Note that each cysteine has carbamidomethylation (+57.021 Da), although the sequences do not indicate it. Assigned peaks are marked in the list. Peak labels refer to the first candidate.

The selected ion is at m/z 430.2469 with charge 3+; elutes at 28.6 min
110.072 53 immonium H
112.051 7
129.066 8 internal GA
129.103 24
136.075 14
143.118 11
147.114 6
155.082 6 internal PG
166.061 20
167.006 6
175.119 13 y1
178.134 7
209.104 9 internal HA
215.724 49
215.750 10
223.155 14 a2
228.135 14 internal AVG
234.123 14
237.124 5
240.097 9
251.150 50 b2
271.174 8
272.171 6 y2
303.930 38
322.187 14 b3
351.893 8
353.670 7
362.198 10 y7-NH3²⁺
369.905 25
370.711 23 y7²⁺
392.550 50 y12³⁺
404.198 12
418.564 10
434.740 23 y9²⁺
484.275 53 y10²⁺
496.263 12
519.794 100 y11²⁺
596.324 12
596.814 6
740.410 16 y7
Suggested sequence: LHAVGAPGSARPR
Estimated confidence: near certain, 99%
Calculated monoisotopic mass: 1287.7160 Da; Precursor mass error: +2.2 ppm; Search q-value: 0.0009; From protein: Protein capicua homolog (Cic, Q924A2); Taxon: Mus musculus; Order not shown by the fragments: G5-A6, P7-R11

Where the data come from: Sample species: Mus musculus. Sample conditions: genotype: wild type; health: healthy. The peptides result from digestion with trypsin. Fragmentation: HCD; instrument: Q Exactive HF-X.